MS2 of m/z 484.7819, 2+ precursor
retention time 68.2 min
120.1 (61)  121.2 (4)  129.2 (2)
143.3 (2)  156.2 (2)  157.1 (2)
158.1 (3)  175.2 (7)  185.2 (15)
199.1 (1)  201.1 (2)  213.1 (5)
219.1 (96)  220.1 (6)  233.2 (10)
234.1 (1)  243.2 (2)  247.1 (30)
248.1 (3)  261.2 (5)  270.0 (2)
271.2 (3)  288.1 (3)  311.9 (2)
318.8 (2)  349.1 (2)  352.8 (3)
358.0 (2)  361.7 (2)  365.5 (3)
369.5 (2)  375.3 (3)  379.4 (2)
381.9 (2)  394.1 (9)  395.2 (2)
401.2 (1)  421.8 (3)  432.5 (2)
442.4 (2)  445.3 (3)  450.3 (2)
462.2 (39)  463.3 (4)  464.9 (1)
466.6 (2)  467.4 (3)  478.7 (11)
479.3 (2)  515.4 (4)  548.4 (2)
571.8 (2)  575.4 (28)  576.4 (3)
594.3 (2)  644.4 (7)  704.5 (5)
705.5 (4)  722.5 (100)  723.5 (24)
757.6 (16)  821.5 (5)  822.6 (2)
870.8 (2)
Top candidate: FVFLSSIR
Chance of being right: 99%
Not ruled out: -
Modified residues: none
Molecular formula: C47H73N11O11
Monoisotopic mass: 967.5491 Da
Matched intensity: 63%
Bonds covered: 6 of 7
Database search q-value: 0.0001
Stretches of unproven order: S6-I7
Peaks accounted for: y1-NH3 (158.1), y1 (175.2), a2 (219.1), b2 (247.1), y2-NH3 (271.2), y6 2+ (361.7), y3 (375.3), b3 (394.1), b3 isotope (395.2), y4-NH3 (445.3), y4 (462.2), y4 isotope (463.3), y5 (575.4), b5 (594.3), y6-H2O (704.5), y6 (722.5), y6 isotope (723.5), y7 (821.5), y7 isotope (822.6)

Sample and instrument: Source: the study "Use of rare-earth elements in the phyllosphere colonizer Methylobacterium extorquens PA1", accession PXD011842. Taxon: Methylorubrum extorquens PA1. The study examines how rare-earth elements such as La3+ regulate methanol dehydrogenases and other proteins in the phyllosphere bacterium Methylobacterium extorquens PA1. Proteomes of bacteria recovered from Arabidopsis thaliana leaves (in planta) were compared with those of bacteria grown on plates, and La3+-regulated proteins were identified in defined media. The sample: strain: PA1; material: bacterial cells; setting: in planta (Arabidopsis thaliana phyllosphere). Proteolysis: trypsin. These are HCD spectra acquired on Orbitrap Fusion. Fragment m/z values are accurate only to about 0.5.